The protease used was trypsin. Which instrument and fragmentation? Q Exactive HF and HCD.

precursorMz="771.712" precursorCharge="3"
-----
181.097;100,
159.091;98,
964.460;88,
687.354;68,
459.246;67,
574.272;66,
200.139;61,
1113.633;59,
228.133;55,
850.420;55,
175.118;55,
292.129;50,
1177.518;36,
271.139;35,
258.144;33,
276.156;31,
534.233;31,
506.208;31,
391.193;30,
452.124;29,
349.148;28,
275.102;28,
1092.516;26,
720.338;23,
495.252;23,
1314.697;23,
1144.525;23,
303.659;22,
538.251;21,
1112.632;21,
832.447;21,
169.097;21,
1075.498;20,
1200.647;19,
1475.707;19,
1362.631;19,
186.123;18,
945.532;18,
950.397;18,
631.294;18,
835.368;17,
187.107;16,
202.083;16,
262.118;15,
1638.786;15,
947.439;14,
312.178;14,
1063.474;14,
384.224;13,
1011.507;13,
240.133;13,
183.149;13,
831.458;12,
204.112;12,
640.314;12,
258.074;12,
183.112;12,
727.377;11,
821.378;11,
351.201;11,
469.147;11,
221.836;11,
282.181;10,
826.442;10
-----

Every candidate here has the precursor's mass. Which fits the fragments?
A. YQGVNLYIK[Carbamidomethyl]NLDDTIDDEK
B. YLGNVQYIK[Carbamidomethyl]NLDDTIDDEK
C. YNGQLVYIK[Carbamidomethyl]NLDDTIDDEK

Option A.

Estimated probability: 90%
Peaks accounted for: 276.16 y2, 506.21 y4, 720.34 y6, 835.37 y7, 950.40 y8, 1063.47 y9, 1177.52 y10, 1362.63 y11, 1475.71 y12, 1638.79 y13, 1011.51 y17^2, 292.13 b2, 349.15 b3, 258.14 y2-H2O, 275.10 b2-NH3, 821.38 b7-NH3, 1075.50 b18-NH3^2, 271.14 int(GVN), 384.22 int(GVNL)